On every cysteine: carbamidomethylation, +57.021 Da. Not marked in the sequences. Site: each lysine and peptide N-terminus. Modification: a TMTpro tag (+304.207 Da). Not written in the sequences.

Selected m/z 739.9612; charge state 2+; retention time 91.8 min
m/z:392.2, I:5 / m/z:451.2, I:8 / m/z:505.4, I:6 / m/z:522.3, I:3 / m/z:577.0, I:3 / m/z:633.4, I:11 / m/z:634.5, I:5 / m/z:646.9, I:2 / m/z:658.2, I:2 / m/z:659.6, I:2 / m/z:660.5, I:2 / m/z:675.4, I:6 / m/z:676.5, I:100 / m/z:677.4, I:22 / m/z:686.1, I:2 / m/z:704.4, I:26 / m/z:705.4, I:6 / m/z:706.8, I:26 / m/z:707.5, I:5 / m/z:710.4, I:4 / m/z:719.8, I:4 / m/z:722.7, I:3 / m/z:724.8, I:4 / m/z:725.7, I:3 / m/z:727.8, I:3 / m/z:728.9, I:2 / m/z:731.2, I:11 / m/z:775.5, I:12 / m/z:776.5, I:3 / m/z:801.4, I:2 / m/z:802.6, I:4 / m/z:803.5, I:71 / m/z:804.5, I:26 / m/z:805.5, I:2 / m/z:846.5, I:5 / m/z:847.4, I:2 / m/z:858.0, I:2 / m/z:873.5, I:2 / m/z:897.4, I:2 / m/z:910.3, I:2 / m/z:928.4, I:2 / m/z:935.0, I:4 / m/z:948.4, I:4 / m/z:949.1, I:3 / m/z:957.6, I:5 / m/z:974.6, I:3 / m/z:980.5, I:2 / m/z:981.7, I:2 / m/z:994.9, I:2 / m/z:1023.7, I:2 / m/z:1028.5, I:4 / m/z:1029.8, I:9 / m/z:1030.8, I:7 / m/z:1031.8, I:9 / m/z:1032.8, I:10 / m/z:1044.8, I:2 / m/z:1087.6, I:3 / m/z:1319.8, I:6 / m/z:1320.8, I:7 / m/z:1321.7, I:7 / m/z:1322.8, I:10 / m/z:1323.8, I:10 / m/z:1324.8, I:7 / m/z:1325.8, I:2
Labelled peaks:
392.2 b1
522.3 y2
633.4 b3
634.5 b3 M+1
676.5 y4
677.4 y4 M+1
704.4 b4
705.4 b4 M+1
731.2 precursor-H2O++
775.5 y5
776.5 y5 M+1
803.5 b5
804.5 b5 M+1
846.5 y6
847.4 y6 M+1
974.6 y7
1087.6 y8
Top candidate: SLQAVPGAK 99%
Calculated monoisotopic mass: 1477.9114 Da | Error: -2.4 ppm | From protein: Epiplakin (EPPK1, P58107) | Location: 1131-1139 | Stretches of unproven order: P6-G7, A8-K9

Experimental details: Sampled organism(s): Homo sapiens. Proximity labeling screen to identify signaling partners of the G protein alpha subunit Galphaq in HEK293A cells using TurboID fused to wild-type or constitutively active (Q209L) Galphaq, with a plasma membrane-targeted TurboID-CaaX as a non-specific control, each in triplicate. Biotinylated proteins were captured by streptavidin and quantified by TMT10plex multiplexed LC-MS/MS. Sample details: strain: HEK293A; material: cells; extract: streptavidin pulldown of biotinylated proteins; multiplexed conditions: Galphaq(Q209L)-TurboID, Galphaq(wild type)-TurboID, TurboID-CaaX control. The proteins had been digested by trypsin. Fragment spectra were generated by CID and measured on Orbitrap Fusion. Low-resolution MS/MS; allow 0.5 m/z on fragment masses.